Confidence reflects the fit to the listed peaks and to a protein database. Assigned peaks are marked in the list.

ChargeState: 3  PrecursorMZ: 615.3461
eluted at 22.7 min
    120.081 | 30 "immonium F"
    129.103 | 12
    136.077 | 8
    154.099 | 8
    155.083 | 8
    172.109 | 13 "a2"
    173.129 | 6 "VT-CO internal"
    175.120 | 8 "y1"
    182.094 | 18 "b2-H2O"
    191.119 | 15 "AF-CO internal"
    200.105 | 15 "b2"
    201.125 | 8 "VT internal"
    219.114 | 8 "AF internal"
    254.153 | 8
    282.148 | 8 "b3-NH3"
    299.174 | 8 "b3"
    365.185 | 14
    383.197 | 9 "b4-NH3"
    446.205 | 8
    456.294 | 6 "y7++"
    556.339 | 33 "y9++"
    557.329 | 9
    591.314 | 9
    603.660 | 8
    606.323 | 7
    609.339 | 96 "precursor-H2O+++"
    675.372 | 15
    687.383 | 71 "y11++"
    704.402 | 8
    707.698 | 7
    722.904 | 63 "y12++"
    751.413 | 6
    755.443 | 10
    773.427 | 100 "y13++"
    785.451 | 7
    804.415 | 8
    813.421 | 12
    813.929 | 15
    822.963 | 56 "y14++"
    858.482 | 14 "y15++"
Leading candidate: QAVTAFDAEIIERKPR
Assignment confidence: secure, 99%
Also possible: none found
Modified residues: none | Calculated mass: 1842.9952 Da | Precursor mass error: +11.5 ppm | Matched intensity: 76% | Cleavages seen: 8 of 15 | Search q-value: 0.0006 | From protein: DNA polymerase III subunit gamma/tau (dnaX, A0A4P6HKX7) | Residues: 641-656 | Measured neutral mass: 1843.016 Da

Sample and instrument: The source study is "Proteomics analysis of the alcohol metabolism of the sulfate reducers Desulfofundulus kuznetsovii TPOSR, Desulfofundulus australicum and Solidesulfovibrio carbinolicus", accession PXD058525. The sample: material: cells; genotype: wild type; treatment: electron donor: ethanol; dose: 20 mM; medium: sulfate basal medium with cobalt and vitamin B12; time: mid-exponential phase. Digest: trypsin. These are HCD spectra acquired on Orbitrap Exploris 480.